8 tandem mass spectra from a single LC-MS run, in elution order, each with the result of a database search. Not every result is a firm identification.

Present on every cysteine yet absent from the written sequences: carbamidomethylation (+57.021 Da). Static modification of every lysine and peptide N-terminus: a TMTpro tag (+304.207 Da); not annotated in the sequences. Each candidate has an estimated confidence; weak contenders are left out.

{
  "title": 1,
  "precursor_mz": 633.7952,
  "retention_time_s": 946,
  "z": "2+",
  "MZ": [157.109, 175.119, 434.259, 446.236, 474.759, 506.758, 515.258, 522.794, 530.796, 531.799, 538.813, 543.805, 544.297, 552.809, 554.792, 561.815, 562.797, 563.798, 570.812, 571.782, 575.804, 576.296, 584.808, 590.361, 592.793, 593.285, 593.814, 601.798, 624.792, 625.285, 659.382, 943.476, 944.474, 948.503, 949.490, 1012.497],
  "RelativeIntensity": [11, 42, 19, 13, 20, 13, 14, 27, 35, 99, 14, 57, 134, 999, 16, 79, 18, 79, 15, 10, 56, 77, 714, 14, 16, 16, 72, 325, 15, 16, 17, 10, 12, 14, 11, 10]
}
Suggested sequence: ERS[Phospho]TSM[Oxidation]R
Conf.: 55%
Runners-up: ERSTS[Phospho]M[Oxidation]R, probability 25%; ERST[Phospho]SM[Oxidation]R, probability 15%
Localization is not certain.
Peaks accounted for, assuming the first:
584.808 precursor-H3PO4++
601.798 precursor-CH4SO++
175.119 y_1+
434.259 b_1+
659.382 b_3-H3PO4+
625.285 precursor-NH3++
624.792 precursor-H2O++
590.361 b_2+
446.236 y_4-CH4SO+
157.109 y_1-H2O+

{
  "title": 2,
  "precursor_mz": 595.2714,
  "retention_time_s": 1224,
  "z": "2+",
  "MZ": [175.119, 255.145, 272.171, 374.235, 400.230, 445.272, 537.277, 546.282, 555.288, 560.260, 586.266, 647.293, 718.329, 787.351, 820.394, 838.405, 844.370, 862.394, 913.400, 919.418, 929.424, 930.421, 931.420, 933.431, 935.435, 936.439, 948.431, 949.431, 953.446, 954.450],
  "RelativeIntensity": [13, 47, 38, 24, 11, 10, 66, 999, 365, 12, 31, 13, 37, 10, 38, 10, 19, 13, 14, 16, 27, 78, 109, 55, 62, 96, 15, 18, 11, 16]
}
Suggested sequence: S[Phospho]ASCQPR
Conf.: 99%
Runners-up: none close
Elemental formula: C38[13C]7H78N13[15N]2O18PS
Peaks accounted for:
546.282 precursor-H3PO4++
255.145 y_2-NH3+
272.171 y_2+
820.394 b_5-H3PO4+
718.329 y_6+
586.266 precursor-H2O++
175.119 y_1+
647.293 y_5+
560.260 y_4+
400.230 y_3+
445.272 b_2-H3PO4+

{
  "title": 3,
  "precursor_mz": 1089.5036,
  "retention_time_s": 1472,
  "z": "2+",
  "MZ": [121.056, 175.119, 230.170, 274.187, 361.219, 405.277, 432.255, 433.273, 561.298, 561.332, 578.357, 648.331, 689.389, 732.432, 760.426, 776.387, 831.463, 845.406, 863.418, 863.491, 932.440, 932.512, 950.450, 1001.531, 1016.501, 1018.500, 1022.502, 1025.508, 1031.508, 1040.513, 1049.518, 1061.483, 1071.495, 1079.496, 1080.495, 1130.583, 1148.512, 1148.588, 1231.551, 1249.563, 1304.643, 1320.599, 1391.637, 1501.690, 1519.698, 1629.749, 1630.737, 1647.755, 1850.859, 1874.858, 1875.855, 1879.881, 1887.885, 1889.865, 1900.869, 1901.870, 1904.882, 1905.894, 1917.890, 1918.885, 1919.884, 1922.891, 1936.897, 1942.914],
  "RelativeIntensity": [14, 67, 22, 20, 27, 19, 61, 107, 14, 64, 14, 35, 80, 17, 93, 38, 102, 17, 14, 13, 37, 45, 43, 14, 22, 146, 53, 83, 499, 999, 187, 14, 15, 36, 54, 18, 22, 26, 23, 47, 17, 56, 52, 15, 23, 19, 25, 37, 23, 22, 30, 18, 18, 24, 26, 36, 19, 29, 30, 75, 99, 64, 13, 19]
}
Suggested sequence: QQQAATS[Phospho]ESSQSEASVR
Conf.: 90%
Runners-up: QQQAATSES[Phospho]SQSEASVR, probability 5%
Localization is not certain.
Elemental formula: C77[13C]7H142N25[15N]2O38P
Peaks accounted for, assuming the first:
1040.513 precursor-H3PO4++
433.273 b_1+
831.463 b_5+
760.426 b_4+
689.389 b_3+
175.119 y_1+
561.332 b_2+
432.255 y_4+
1320.599 y_13-H3PO4+
1080.495 precursor-H2O++
1391.637 y_14-H3PO4+
1249.563 y_12-H3PO4+
932.512 b_6+
950.450 y_9+
776.387 y_7+
1647.755 y_16-H3PO4+
932.440 y_9-H2O+
1079.496 y_10+
648.331 y_6+
1905.894 b_16-H3PO4+
361.219 y_3+
1519.698 y_15-H3PO4+
1148.512 y_11-H3PO4+
274.187 y_2+
405.277 a_1+
1130.583 b_8-H3PO4+
845.406 y_8-H2O+
1304.643 b_10-H3PO4+
732.432 a_4+
863.418 y_8+
1061.483 y_10-H2O+
561.298 y_5+
1001.531 b_7-H3PO4+

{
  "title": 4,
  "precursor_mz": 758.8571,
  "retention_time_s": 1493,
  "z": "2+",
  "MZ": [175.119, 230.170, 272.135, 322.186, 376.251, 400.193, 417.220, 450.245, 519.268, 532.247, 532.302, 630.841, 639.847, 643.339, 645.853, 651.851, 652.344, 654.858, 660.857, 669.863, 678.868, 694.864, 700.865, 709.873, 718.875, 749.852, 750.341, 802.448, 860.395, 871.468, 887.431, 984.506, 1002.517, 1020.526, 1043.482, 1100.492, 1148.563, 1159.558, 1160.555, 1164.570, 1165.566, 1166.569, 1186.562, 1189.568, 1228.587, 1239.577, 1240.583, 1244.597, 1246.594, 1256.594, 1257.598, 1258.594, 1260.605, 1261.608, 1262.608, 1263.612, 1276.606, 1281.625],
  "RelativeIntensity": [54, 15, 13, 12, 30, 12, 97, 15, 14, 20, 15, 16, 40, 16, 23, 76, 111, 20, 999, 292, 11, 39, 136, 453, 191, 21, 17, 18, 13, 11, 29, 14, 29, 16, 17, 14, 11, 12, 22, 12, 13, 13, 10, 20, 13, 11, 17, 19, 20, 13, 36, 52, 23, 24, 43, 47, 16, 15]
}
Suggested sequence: ASS[Phospho]NQIDQNR
Conf.: 95%
Runners-up: none close
Elemental formula: C51[13C]7H99N18[15N]2O25P
Peaks accounted for:
709.873 precursor-H3PO4++
417.220 y_3+
175.119 y_1+
376.251 b_1+
1002.517 b_7-H3PO4+
887.431 y_7+
749.852 precursor-H2O++
532.247 y_4+
750.341 precursor-NH3++
1043.482 y_9-H3PO4+
532.302 b_3-H3PO4+
1100.492 b_7+
272.135 y_2-NH3+
400.193 y_3-NH3+

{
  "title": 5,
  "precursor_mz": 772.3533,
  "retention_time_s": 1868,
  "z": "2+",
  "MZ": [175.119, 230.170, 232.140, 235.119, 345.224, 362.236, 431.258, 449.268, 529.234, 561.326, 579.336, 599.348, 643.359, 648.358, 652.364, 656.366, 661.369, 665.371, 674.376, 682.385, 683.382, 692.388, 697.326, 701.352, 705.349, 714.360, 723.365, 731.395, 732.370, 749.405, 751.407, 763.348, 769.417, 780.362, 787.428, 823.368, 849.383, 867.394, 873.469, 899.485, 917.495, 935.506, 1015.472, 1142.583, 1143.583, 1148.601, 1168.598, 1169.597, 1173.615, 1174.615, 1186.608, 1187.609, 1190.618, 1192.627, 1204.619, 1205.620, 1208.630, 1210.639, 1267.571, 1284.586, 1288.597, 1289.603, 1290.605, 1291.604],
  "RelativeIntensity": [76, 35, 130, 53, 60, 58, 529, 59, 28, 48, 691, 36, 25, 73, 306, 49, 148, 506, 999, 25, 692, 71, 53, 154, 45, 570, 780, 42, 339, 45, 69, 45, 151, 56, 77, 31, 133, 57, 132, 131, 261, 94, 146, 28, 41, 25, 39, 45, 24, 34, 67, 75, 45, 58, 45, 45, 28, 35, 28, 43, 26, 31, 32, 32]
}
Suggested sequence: GS[Phospho]PATS[Phospho]PHLGR
Conf.: 95%
Runners-up: none close
Elemental formula: C53[13C]7H101N17[15N]2O24P2
Peaks accounted for:
723.365 precursor-H3PO4++
579.336 y_5+
431.258 b_2-H3PO4+
917.495 y_9-H3PO4+
1015.472 y_9+
232.140 y_2+
175.119 y_1+
648.358 y_6-H3PO4+
345.224 y_3+
362.236 b_1+
867.394 b_6-H3PO4+
780.362 b_5-H2O+
697.326 b_4+
749.405 y_7-H3PO4+
763.348 precursor-H2O++
599.348 b_4-H3PO4+
529.234 b_2+

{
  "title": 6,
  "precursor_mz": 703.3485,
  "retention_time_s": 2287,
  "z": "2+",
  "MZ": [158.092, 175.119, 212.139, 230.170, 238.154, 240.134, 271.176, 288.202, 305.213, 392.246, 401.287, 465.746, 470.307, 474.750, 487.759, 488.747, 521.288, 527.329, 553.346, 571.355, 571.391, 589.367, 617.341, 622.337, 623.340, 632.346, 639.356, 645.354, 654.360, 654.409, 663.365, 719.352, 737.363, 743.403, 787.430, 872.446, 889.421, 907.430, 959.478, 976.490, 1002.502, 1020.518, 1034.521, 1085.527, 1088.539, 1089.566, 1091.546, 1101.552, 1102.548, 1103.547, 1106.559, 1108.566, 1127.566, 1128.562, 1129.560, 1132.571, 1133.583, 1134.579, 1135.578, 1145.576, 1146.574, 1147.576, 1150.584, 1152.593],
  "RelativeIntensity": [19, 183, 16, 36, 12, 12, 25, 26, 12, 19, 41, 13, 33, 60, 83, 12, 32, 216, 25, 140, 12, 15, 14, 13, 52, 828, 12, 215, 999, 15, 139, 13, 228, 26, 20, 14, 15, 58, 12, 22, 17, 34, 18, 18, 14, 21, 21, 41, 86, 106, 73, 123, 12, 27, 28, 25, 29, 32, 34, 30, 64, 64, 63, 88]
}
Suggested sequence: SETDTS[Phospho]LIR
Conf.: 95%
Runners-up: none close
Elemental formula: C49[13C]7H98N13[15N]2O24P
Peaks accounted for:
654.360 precursor-H3PO4++
737.363 b_4+
175.119 y_1+
571.355 y_5-H3PO4+
907.430 b_6-H3PO4+
401.287 y_3+
1020.518 b_7-H3PO4+
470.307 y_4-H3PO4+
521.288 b_2+
288.202 y_2+
271.176 y_2-NH3+
787.430 y_7-H3PO4+
392.246 b_1+
158.092 y_1-NH3+
622.337 b_3+
719.352 b_4-H2O+
305.213 intact tag

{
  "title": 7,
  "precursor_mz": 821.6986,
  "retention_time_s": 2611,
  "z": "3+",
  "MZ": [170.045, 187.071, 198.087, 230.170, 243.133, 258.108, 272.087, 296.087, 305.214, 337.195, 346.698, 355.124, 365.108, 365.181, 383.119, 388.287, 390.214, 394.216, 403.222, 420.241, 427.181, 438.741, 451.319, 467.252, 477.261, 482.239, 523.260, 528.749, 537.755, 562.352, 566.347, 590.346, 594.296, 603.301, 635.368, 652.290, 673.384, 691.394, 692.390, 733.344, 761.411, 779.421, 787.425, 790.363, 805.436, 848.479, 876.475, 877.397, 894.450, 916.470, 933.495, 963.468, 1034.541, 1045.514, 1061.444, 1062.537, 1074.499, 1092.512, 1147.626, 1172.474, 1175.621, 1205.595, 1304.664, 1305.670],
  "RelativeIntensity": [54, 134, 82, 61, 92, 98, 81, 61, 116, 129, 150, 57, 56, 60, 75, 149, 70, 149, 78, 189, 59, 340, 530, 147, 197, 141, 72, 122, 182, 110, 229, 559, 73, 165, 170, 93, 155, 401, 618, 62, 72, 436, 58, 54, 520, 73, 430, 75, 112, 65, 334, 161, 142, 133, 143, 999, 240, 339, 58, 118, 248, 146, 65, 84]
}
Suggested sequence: DGLTNAGELES[Phospho]DSGS[Phospho]DK
Conf.: 99%
Runners-up: none close
Elemental formula: C82[13C]14H159N21[15N]4O45P2
Peaks accounted for:
1062.537 b_8+
692.390 y_4-H3PO4+
590.346 b_3+
451.319 y_1+
805.436 b_5+
779.421 y_5-H3PO4+
876.475 b_6+
691.394 b_4+
933.495 b_7+
1175.621 b_9+
566.347 y_2+
477.261 b_2+
420.241 b_1+
635.368 y_3-H3PO4+
673.384 b_4-H2O+
346.698 y_4-H3PO4++
1061.444 y_7-H3PO4+
1034.541 a_8+
187.071 int(GE)
1045.514 b_8-NH3+
305.214 intact tag
894.450 y_6-H3PO4+
562.352 a_3+
258.108 int(AGE)
652.290 y_9-H3PO4++
243.133 int(EL)
1305.670 b_10+ isotope
877.397 y_5+
848.479 a_6+
390.214 y_5-H3PO4++
1304.664 b_10+
916.470 b_7-NH3+
733.344 y_3+
787.425 b_5-H2O+
1147.626 a_9+
790.363 y_4+

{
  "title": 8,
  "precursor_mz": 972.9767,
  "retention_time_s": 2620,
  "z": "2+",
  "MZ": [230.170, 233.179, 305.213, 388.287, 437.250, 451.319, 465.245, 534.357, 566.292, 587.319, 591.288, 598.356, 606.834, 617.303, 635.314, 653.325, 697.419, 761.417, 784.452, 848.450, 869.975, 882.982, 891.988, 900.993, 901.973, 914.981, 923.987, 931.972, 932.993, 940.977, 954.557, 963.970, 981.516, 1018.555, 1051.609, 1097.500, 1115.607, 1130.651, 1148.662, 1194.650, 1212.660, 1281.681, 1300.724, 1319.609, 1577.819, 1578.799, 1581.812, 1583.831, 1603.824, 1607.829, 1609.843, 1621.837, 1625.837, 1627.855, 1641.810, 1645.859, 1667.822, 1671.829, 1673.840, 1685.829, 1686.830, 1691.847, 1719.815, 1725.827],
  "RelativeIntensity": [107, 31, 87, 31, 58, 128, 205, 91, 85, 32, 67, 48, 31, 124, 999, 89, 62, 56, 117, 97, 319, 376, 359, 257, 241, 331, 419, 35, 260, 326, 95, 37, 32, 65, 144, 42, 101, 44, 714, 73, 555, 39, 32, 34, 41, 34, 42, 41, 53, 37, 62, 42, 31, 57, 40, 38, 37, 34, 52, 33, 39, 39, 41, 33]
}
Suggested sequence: CTS[Phospho]PPGLSYM[Oxidation]K
Conf.: 99%
Runners-up: none close
Elemental formula: C69[13C]14H136N15[15N]4O27PS2
Peaks accounted for:
635.314 b_3-H3PO4+
1148.662 y_8-CH4SO+
1212.660 y_8+
923.987 precursor-H3PO4++
940.977 precursor-CH4SO++
465.245 b_1+
1051.609 y_7-CH4SO+
451.319 y_1+
784.452 y_4-CH4SO+
1115.607 y_7+
848.450 y_4+
954.557 y_6-CH4SO+
534.357 y_2-CH4SO+
305.213 intact tag
566.292 b_2+
1194.650 y_8-H2O+
1018.555 y_6+
697.419 y_3-CH4SO+
437.250 a_1+
761.417 y_3+
598.356 y_2+
1097.500 b_7+
1281.681 y_9-H3PO4+
963.970 precursor-H2O++
606.834 y_8++

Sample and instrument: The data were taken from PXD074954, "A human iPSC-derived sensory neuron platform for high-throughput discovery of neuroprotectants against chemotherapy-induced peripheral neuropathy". The biological source of the sample is Homo sapiens. Conditions of this sample: run type: fraction series; extract: Fe-NTA phosphopeptide enrichment; fraction: 7. The protease used was trypsin. Acquisition: HCD on Orbitrap Ascend.